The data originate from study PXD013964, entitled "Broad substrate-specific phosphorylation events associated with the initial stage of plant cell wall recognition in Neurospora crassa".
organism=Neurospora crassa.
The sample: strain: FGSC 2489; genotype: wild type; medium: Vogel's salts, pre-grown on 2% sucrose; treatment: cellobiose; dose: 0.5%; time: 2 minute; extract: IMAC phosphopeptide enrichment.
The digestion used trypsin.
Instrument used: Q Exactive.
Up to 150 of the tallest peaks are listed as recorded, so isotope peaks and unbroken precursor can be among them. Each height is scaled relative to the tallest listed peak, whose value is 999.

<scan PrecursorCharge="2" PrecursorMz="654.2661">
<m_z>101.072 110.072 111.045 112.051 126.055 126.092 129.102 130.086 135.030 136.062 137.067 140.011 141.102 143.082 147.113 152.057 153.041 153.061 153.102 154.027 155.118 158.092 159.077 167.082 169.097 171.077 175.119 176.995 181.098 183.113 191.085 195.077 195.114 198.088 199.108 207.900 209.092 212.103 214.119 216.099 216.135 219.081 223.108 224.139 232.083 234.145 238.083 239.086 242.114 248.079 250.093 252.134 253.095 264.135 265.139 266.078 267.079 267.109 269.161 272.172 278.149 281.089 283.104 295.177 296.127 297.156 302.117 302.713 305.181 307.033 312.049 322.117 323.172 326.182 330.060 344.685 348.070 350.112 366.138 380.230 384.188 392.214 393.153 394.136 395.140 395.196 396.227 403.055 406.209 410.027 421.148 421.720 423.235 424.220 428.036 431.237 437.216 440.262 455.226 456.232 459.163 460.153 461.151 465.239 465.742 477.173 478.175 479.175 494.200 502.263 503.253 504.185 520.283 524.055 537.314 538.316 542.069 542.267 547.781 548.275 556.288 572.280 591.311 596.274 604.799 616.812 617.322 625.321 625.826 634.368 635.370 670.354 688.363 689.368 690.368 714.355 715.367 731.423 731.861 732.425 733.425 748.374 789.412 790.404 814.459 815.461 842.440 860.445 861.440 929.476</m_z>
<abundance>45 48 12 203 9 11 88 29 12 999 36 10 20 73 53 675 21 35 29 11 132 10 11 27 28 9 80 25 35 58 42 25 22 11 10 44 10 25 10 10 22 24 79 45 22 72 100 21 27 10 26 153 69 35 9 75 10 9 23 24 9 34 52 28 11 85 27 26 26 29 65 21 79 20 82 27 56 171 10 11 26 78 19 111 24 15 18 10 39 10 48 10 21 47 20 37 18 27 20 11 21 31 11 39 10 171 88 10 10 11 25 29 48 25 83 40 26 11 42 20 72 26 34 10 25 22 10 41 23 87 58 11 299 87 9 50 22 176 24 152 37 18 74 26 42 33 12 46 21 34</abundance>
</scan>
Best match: S[Phospho]LS[Phospho]ATPAQSASK, very strong, 99%
Precursor error: -2.4 ppm
Explained intensity: 20%
Cleavages seen: 9 of 11
Source protein: Chromo domain-containing protein (NCU08362, V5IQU3)
Protein positions: 76-87
Organism: Neurospora crassa
Neutral mass: 1306.518 Da
Residues whose order the peaks leave open: S1-L2, A7-Q8
Peak identities:
147.113 → y1
234.145 → y2
305.181 → y3
392.214 → y4
591.311 → y6
688.363 → y7
344.685 → y7^2+
789.412 → y8
860.445 → y9
281.089 → b2
129.102 → y1-H2O
130.086 → y1-NH3
216.135 → y2-H2O
502.263 → y5-H2O
670.354 → y7-H2O
842.440 → y9-H2O
421.720 → y9-H2O^2+
929.476 → y10-H3PO4
465.239 → y10-H3PO4^2+
183.113 → b2-H3PO4
350.112 → b3-H3PO4
421.148 → b4-H3PO4
140.011 → a1
253.095 → a2
101.072 → Q immonium
465.742 → y10-H3PO4^2+ iso1
689.368 → y7 iso1
690.368 → y7 iso2